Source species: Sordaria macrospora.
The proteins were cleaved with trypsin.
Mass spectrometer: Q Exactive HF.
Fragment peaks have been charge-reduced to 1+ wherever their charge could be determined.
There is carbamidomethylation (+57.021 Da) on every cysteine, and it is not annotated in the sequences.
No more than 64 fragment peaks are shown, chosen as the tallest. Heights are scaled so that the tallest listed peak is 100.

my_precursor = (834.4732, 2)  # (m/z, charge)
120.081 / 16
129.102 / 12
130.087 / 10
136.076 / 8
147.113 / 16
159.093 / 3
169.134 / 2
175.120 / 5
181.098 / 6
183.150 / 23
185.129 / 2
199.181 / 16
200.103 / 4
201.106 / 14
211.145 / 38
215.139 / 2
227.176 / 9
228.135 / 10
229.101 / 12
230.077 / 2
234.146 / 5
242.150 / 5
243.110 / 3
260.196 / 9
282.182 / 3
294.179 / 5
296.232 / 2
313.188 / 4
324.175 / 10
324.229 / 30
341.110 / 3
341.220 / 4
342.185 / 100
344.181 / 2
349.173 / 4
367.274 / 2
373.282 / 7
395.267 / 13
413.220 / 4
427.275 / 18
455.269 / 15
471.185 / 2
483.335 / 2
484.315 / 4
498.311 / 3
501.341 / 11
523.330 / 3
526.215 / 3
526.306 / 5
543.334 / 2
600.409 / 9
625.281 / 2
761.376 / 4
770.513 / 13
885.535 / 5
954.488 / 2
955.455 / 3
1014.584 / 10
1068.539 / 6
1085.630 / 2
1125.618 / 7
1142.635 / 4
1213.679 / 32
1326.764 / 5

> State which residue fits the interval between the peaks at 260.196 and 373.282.
The distance between the peaks is 113.086, which fits the residue mass of leucine or isoleucine (L/I), 113.084.

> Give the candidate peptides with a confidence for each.
MPLIAQEDGIVQLIK, 0.99

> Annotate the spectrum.
342.185: b3+ | 211.145: int. PL | 1213.679: y11+ | 324.229: int. PLI | 183.150: int. PL-CO | 427.275: a4+ | 199.181: int. LI-CO | 147.113: y1+ | 455.269: b4+ | 201.106: a2+ | 395.267: int. PLIA | 770.513: y7+ | 129.102: y1-H2O+ | 229.101: b2+ | 501.341: y4+ | 130.087: y1-NH3+ | 1014.584: y9+ | 324.175: b3-H2O+ | 228.135: int. VQ | 600.409: y5+ | 227.176: int. LI | 260.196: y2+ | 373.282: y3+ | 1125.618: y10-NH3+ | 1068.539: b10+ | 1326.764: y12+ | 242.150: int. QL | 526.306: b5+ | 885.535: y8+ | 341.220: int. IVQ | 484.315: y4-NH3+ | 313.188: int. IAQ | 1142.635: y10+ | 200.103: int. AQ | 498.311: a5+ | 955.455: b9+ | 185.129: int. IA

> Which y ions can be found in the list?
y1, y2, y3, y4, y5, y7, y8, y9, y10, y11 and y12.